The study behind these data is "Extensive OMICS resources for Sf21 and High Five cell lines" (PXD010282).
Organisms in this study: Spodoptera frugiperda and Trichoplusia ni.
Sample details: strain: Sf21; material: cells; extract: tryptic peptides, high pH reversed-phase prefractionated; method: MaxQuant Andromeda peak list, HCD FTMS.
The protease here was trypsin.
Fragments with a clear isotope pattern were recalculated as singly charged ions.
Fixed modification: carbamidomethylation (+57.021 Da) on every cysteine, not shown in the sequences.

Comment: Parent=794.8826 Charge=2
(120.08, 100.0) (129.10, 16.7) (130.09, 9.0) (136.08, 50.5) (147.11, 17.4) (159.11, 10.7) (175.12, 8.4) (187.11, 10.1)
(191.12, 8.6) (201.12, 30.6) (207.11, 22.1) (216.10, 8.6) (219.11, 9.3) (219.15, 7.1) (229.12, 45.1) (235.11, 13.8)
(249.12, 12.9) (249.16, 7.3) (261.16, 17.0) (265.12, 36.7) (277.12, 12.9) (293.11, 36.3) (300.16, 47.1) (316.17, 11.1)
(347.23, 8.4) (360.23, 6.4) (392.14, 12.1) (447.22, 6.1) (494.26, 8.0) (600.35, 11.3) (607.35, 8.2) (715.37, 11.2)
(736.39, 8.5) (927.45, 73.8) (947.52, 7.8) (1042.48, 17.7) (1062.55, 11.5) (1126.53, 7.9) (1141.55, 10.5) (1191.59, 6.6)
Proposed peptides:
1. VSFEDFQELM[Oxidation]TVK: 99%
Modified residues: oxidation on M10; Calculated monoisotopic mass: 1587.7491 Da; Error: +1.0 ppm; Intensity explained: 32%; Backbone bonds with an ion: 6 of 12; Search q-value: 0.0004; Neutral mass: 1587.751 Da; Residues the ladder does not order: V1-S2, F3-Q7, T11-V12
Annotated peaks: {"120.08": "immonium F", "129.10": "y1-H2O+", "130.09": "y1-NH3+", "147.11": "y1+", "159.11": "a2+", "187.11": "b2+", "316.17": "b3-H2O+", "347.23": "y3+", "392.14": "int(FED)", "494.26": "y4+", "607.35": "y5+", "736.39": "y6+", "947.52": "y8-CH4SO+", "1062.55": "y9-CH4SO+", "1191.59": "y10-CH4SO+"}